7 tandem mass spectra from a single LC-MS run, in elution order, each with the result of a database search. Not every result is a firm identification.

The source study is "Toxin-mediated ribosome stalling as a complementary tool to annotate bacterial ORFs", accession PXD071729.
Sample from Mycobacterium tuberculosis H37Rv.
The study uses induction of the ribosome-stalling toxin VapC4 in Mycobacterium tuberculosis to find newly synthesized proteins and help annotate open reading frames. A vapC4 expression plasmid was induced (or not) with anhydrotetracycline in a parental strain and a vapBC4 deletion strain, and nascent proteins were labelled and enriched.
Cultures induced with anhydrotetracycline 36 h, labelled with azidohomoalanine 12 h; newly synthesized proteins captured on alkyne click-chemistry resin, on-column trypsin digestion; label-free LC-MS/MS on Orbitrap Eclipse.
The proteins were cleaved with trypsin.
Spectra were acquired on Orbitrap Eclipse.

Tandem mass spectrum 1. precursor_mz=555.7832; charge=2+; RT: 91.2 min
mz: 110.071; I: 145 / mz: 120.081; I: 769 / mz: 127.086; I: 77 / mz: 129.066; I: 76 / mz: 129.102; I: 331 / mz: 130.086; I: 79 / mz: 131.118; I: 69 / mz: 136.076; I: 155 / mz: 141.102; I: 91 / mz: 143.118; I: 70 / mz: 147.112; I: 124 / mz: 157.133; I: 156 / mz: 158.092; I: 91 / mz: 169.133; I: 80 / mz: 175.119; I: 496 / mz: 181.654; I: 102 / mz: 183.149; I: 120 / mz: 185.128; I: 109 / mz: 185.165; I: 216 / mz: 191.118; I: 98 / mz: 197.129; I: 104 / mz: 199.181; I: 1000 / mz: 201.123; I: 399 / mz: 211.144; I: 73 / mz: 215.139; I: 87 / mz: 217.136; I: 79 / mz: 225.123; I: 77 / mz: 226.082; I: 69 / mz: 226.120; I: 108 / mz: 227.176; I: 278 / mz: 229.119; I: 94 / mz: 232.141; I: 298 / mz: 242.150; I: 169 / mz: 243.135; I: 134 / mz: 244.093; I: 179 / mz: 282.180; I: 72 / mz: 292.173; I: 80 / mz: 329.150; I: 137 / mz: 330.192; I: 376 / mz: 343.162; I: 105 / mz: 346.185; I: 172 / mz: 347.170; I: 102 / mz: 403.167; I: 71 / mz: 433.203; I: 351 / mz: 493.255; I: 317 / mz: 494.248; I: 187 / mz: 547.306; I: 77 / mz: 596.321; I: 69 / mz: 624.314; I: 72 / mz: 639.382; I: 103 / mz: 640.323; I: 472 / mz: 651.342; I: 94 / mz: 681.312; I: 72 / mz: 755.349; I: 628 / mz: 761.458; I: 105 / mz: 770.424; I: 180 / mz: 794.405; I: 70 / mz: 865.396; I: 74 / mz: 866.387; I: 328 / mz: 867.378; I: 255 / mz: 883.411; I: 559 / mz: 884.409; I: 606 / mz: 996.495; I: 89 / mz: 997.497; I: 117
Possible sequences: {"ALMLAAC(+57.02)FGR picked at isotope +1": "toss-up"}
Matched peaks:
- y1, 175.119
- y2, 232.141
- y6, 681.312
- y7, 794.405
- b2, 185.128
- y1-NH3, 158.092
- a2, 157.133
- imm(F), 120.081

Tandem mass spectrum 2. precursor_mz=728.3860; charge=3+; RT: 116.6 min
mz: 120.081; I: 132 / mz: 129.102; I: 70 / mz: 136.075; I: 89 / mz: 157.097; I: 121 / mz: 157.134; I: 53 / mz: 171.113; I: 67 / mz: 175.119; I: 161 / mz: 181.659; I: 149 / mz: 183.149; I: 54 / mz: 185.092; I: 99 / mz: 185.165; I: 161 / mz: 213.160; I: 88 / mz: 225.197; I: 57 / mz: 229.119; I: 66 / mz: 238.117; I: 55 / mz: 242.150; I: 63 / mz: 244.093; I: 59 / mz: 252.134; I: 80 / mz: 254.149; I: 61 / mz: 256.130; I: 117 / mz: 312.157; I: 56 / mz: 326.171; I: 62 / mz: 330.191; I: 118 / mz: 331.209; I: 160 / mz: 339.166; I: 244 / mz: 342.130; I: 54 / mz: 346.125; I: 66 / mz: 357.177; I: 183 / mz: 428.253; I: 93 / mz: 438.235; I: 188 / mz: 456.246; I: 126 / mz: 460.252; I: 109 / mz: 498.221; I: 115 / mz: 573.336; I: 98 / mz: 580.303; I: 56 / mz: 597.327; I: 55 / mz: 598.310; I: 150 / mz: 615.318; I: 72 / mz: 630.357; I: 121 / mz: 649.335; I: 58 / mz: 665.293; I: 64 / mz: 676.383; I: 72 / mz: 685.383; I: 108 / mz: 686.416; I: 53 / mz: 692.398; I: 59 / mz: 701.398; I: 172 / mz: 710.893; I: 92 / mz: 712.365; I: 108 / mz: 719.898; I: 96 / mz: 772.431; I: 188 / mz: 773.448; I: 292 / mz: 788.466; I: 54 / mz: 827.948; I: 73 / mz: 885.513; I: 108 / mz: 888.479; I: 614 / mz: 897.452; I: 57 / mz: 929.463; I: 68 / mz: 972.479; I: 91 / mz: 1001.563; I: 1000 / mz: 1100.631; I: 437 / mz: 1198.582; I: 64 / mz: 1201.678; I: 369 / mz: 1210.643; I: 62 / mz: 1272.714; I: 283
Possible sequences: {"LVMVDLDADPEVLAAAVEGVR picked at isotope +1": "near certain"}
Explained intensity: 17% | From protein: UPF0301 protein Rv0038 (Rv0038, P9WFK5)
Matched peaks:
- y1, 175.119
- y3, 331.209
- y4, 460.252
- y6, 630.357
- y7, 701.398
- y8, 772.431
- y9, 885.513
- b2, 213.160
- b9, 972.479
- y12-NH3^2+, 597.327
- a2, 185.165

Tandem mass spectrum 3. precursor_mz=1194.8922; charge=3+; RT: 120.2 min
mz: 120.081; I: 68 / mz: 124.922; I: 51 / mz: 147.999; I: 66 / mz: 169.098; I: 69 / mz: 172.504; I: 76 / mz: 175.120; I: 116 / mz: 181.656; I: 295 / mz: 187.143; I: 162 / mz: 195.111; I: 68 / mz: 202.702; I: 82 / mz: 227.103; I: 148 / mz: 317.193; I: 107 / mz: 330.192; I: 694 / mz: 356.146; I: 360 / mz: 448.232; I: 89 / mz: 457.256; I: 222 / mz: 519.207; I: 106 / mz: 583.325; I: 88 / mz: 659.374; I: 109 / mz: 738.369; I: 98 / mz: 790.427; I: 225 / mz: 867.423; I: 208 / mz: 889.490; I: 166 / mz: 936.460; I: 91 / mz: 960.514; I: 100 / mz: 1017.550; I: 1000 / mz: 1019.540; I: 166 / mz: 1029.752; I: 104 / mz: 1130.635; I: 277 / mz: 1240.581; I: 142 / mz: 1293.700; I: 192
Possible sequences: {"TIDGTLHEPFESMTVDC(+57.02)PEEYIGAVTQLMAAR picked at isotope +1": "very likely"}
Explained intensity: 62% | From protein: Large ribosomal subunit assembly factor BipA (typA, O06563)
Matched peaks:
- y1, 175.120
- y3, 317.193
- y4, 448.232
- y7, 790.427
- y8, 889.490
- y9, 960.514
- y10, 1017.550
- y11, 1130.635
- y12, 1293.700
- b7, 738.369
- b8, 867.423
- b11, 1240.581
- a2, 187.143
- EP internal, 227.103
- PEE internal, 356.146
- PEEY internal, 519.207
- imm(F), 120.081

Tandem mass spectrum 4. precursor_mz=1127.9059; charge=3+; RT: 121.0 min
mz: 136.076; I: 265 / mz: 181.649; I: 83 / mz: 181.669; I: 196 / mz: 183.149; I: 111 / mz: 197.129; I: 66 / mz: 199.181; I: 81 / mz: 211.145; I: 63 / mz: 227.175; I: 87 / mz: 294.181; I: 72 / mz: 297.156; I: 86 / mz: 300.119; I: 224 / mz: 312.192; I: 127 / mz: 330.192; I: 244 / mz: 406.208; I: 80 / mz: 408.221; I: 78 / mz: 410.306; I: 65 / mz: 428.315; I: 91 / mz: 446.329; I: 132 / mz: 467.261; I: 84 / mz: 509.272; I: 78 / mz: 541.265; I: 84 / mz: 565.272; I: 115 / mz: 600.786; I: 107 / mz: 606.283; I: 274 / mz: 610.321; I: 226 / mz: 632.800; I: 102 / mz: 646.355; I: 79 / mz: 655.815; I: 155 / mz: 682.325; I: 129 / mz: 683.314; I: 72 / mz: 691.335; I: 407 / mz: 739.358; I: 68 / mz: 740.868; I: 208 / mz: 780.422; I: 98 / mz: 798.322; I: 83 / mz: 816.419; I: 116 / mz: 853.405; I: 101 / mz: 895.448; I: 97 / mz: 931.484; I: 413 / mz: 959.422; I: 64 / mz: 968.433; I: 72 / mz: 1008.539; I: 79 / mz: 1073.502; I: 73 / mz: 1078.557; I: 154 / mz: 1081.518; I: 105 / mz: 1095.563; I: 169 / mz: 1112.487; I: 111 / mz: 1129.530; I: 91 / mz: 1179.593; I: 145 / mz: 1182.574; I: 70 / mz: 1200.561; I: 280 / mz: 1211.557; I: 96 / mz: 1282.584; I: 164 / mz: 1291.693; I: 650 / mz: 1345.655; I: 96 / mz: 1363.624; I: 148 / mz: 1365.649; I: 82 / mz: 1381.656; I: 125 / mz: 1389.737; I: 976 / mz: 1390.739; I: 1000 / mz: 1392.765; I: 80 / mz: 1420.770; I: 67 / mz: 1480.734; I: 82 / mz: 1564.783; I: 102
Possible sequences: {"LLAQEC(+57.02)DELGAYLVTESVPLTFPSLVESGSR picked at isotope +1": "very likely"}
Explained intensity: 41% | From protein: Uncharacterized protein (Rv1874, O07755)
Matched peaks:
- y4, 406.208
- y9, 931.484
- y10, 1078.557
- y11, 1179.593
- y13, 1389.737
- b2, 227.175
- b8, 959.422
- b10, 1129.530
- b11, 1200.561
- b12, 1363.624
- y8-H2O, 816.419
- b10-NH3, 1112.487
- a2, 199.181
- PLT-H2O internal, 294.181
- PLT internal, 312.192
- imm(Y), 136.076
- y13 isotope, 1390.739

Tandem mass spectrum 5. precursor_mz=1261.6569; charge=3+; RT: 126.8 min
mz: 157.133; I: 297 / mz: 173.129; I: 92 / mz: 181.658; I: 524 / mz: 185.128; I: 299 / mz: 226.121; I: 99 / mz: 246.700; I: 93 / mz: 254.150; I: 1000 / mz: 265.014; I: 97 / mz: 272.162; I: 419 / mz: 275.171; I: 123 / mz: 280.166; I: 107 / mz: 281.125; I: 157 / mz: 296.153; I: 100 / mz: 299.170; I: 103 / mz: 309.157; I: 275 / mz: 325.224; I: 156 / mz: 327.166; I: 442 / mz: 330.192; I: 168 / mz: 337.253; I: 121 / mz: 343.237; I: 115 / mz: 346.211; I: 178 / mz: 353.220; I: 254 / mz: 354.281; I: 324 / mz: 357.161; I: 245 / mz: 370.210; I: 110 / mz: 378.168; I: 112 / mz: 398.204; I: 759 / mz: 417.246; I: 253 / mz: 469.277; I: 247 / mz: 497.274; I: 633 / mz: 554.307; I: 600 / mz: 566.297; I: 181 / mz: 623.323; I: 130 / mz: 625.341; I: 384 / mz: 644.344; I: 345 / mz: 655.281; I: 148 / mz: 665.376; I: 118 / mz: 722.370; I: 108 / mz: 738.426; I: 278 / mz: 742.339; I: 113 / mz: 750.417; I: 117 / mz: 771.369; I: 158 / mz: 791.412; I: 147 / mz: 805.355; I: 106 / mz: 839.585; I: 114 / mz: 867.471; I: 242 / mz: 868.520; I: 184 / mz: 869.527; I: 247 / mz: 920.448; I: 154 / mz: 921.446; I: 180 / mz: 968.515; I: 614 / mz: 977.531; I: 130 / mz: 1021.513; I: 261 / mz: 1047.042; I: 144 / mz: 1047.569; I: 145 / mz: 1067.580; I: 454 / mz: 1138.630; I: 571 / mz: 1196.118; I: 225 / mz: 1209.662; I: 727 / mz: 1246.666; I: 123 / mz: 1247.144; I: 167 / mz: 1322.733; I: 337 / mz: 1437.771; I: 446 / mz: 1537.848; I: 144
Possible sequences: {"ALSVPTQAVFFETPSNPMQSLVDIAAVTELAHAAGAK picked at isotope +1": "near certain"}
Explained intensity: 67% | From protein: O-succinylhomoserine sulfhydrylase (metZ, P9WGB5)
Matched peaks:
- y3, 275.171
- y4, 346.211
- y5, 417.246
- y6, 554.307
- y7, 625.341
- y8, 738.426
- y9, 867.471
- y10, 968.515
- y11, 1067.580
- y12, 1138.630
- y13, 1209.662
- y14, 1322.733
- y15, 1437.771
- y21^2+, 1047.042
- y24^2+, 1196.118
- y25^2+, 1246.666
- b2, 185.128
- b3, 272.162
- b3-H2O, 254.150
- b4-H2O, 353.220
- b8-H2O, 750.417
- a2, 157.133
- QAV internal, 299.170
- PTQ-H2O internal, 309.157
- PTQ internal, 327.166
- PMQ internal, 357.161
- FET internal, 378.168
- PTQA internal, 398.204
- PTQAV internal, 497.274
- PTQAVF internal, 644.344

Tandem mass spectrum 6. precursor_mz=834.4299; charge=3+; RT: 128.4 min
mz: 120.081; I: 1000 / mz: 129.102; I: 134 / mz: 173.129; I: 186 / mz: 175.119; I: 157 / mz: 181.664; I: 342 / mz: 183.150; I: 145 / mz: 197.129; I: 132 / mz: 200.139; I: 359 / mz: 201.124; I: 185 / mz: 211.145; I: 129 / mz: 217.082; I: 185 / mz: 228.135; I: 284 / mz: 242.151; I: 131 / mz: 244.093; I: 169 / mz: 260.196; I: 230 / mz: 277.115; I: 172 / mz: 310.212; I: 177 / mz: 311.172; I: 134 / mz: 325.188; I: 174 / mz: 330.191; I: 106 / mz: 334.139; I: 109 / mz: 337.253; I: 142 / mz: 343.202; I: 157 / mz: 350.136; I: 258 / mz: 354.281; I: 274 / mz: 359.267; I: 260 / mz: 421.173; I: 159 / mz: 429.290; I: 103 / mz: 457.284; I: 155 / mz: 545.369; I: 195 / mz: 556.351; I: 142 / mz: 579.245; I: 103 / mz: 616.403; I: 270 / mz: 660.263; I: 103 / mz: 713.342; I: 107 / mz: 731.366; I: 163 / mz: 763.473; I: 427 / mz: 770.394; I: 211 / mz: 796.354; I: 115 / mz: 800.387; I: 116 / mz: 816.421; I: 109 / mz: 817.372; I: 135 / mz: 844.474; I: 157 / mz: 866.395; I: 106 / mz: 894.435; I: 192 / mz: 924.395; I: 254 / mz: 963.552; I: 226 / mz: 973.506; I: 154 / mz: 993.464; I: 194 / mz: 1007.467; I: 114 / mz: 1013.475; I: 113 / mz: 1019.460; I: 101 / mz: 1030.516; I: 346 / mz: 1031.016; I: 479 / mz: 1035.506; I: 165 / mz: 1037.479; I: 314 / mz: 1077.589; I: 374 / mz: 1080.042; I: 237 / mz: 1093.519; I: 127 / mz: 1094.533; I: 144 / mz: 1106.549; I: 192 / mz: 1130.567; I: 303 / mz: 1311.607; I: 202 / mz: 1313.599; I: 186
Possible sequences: {"AGLTVDDIDLFELNEAFASVVLK with a sodium ion in place of a proton (+21.982 Da) (unlocalised)": "very likely"}
From protein: Putative acyltransferase Rv0859 (fadA, O53871)
Matched peaks:
- y2, 260.196
- y3, 359.267
- y5, 545.369
- y6, 616.403
- y7, 763.473
- y9, 963.552
- y10, 1077.589
- y18^2+, 1030.516
- y19^2+, 1080.042
- y20^2+, 1130.567
- b3, 242.151
- b4, 343.202
- b10, 1035.506
- b12, 1311.607
- y1-H2O, 129.102
- b4-H2O, 325.188
- imm(F), 120.081
- y18^2+ isotope, 1031.016

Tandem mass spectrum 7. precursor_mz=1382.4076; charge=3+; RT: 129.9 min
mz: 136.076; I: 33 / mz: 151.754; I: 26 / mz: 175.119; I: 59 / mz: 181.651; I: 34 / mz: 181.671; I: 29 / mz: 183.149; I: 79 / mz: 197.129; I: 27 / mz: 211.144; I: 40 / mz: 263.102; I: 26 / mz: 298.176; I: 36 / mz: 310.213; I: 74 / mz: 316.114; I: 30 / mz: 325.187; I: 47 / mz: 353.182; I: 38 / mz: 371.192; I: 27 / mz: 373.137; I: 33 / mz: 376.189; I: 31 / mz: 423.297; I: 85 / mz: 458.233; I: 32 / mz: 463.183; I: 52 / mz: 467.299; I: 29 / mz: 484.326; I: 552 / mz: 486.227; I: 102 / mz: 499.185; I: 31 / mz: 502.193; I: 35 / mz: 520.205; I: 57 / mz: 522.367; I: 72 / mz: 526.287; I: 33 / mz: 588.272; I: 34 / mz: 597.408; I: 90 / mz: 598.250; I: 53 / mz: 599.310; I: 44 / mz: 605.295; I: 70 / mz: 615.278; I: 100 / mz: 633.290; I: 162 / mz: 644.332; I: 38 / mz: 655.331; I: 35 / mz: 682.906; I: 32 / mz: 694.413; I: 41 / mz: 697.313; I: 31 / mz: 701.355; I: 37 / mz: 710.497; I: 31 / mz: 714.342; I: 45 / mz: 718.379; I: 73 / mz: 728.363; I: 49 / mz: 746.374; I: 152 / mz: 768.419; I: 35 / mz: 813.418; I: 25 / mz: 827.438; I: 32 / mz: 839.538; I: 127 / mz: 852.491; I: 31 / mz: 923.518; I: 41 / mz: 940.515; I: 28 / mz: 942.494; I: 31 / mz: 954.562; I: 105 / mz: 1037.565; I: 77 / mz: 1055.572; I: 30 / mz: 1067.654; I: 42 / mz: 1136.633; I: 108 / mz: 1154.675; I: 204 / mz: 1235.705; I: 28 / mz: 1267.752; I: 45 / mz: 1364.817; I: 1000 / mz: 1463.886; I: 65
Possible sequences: {"IFDEAGIPVLLVGDSAANVVYGYDTTVPISIDELIPLVR picked at isotope +1": "likely", "IFDEAGIPVLLVGDSAAN(+0.98)VVYGYDTTVPISIDELIPLVR": "long shot"}
Either deamidation, or the instrument picked a heavier isotope.
From protein: 3-methyl-2-oxobutanoate hydroxymethyltransferase (panB, P9WIL7)
Matched peaks (first sequence):
- y1, 175.119
- y4, 484.326
- y5, 597.408
- y6, 710.497
- y7, 839.538
- y8, 954.562
- y9, 1067.654
- y10, 1154.675
- y12, 1364.817
- y12^2+, 682.906
- y13, 1463.886
- b3, 376.189
- b6, 633.290
- b7, 746.374
- b9, 942.494
- b10, 1055.572
- y4-NH3, 467.299
- b6-H2O, 615.278
- b7-H2O, 728.363
- b10-H2O, 1037.565
- a6, 605.295
- a7, 718.379
- IP-CO internal, 183.149
- PV internal, 197.129
- IP internal, 211.144
- FD internal, 263.102
- TVP internal, 298.176
- IPV internal, 310.213
- DEA internal, 316.114
- EAGI internal, 371.192
- DEAG internal, 373.137
- IPVL internal, 423.297
- FDEA internal, 463.183
- YGYD internal, 499.185
- PVLLV internal, 522.367
- PISID internal, 526.287
- PISIDE internal, 655.331
- imm(Y), 136.076